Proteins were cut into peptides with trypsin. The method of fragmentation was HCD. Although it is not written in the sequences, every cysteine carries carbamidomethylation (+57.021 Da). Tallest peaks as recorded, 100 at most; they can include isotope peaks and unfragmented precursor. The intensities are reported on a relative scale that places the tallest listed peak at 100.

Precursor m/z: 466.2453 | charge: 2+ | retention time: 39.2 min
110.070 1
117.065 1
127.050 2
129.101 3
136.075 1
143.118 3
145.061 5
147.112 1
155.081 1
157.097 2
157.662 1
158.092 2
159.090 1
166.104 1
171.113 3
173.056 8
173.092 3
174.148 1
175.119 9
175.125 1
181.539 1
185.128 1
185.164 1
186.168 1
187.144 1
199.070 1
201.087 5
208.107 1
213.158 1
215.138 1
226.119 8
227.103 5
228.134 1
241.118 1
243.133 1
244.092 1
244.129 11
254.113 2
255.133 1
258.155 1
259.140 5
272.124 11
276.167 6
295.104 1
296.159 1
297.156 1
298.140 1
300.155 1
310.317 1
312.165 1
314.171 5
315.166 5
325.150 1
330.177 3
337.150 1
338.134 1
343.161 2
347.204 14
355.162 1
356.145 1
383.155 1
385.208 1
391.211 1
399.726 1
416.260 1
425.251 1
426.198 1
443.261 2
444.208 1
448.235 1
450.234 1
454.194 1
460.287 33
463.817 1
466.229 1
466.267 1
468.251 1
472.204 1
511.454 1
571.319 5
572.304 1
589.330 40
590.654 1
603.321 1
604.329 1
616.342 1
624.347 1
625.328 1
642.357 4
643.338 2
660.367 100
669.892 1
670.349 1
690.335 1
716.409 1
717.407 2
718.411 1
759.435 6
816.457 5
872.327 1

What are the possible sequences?
- N(deam)GVAELATR - very high

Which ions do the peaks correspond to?
175.12: y1
276.17: y2
347.20: y3
460.29: y4
589.33: y5
660.37: y6
759.44: y7
816.46: y8
173.06: b2
272.12: b3
343.16: b4
472.20: b5
158.09: y1-NH3
258.16: y2-H2O
259.14: y2-NH3
330.18: y3-NH3
443.26: y4-NH3
571.32: y5-H2O
572.30: y5-NH3
642.36: y6-H2O
643.34: y6-NH3
399.73: y8-H2O 2+
254.11: b3-H2O
325.15: b4-H2O
454.19: b5-H2O
145.06: a2
244.13: a3
315.17: a4
444.21: a5
129.10: int. GV-CO
143.12: int. VA-CO
155.08: int. AT-H2O
157.10: int. GV
171.11: int. VA
173.09: int. AT
185.13: int. LA
201.09: int. AE
215.14: int. EL-CO
228.13: int. GVA
243.13: int. EL
296.16: int. AEL-H2O
300.16: int. VAE
314.17: int. AEL
385.21: int. AELA

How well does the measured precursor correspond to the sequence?
That is an error of -1.1 ppm, since the calculated m/z is 466.2458.

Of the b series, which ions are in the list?
b2, b3, b4 and b5.